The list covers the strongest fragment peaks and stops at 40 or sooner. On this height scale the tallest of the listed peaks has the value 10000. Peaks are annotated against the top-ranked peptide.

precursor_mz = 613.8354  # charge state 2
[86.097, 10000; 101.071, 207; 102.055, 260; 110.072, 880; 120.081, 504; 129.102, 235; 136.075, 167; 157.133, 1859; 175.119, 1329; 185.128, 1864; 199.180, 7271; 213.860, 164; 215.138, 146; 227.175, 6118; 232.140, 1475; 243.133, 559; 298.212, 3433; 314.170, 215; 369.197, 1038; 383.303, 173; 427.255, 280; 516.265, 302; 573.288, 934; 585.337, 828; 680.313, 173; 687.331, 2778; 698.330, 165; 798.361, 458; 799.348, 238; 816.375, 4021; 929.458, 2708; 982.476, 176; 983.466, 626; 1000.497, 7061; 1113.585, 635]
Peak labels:
- 86.097: imm(L/I)
- 102.055: imm(E)
- 110.072: imm(H)
- 120.081: imm(F)
- 157.133: int LA-CO
- 175.119: y1
- 185.128: int LA
- 199.180: a2
- 215.138: int LE-CO
- 227.175: b2
- 232.140: y2
- 243.133: int LE
- 298.212: b3
- 314.170: int ALE
- 369.197: y3
- 427.255: int LALE
- 516.265: y4
- 573.288: y5
- 687.331: y6
- 798.361: y7-H2O
- 799.348: y7-NH3
- 816.375: y7
- 929.458: y8
- 982.476: y9-H2O
- 983.466: y9-NH3
- 1000.497: y9
- 1113.585: y10
Assignment: ILALENGFHGR (0.99)
Modified residues: none
Formula: C55H87N17O15
Theoretical neutral mass: 1225.6568 Da
Precursor mass error: -0.4 ppm
Share of listed intensity explained: 96%
Bond coverage: 10 of 10
Observed mass: 1225.656 Da
Residues the ladder does not order: none

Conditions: Sample species: Microbacterium sp. Sample conditions: strain: HG3. The peptides result from digestion with trypsin. The measurements were made on Q Exactive HF.